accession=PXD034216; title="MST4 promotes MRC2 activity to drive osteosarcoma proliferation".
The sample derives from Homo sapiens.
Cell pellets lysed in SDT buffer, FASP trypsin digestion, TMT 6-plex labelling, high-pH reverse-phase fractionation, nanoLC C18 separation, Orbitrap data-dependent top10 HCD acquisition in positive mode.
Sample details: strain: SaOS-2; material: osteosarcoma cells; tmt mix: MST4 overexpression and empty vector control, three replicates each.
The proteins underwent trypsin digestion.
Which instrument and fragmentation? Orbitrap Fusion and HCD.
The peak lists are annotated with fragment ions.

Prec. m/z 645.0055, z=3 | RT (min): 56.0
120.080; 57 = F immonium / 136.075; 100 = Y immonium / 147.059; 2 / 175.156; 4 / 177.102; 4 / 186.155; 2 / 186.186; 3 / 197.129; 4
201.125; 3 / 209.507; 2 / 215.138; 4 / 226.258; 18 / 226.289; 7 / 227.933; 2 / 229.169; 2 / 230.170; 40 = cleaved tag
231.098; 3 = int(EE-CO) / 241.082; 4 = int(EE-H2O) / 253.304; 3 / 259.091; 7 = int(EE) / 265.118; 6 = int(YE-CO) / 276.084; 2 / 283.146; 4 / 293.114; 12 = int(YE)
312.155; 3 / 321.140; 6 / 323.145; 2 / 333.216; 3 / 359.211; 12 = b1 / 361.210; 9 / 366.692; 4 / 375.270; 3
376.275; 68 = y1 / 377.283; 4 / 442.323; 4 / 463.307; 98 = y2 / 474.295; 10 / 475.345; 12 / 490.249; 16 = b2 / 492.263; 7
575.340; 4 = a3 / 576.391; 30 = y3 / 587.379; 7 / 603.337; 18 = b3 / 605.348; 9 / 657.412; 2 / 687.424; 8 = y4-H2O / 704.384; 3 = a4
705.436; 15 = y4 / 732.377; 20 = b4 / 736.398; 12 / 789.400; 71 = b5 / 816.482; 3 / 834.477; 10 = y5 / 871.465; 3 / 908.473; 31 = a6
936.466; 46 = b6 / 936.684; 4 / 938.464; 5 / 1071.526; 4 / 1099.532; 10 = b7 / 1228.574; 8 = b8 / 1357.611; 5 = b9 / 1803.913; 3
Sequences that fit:
* (tmt)-EMLEGFYEEISK(tmt) [99%]
Error: -0.5 ppm; Intensity explained: 79%; Bonds covered: 11 of 11; Protein: FH1/FH2 domain-containing protein 1 (FHOD1, Q9Y613); Residues: 93-104; Organism: Homo sapiens; Neutral mass: 1931.995 Da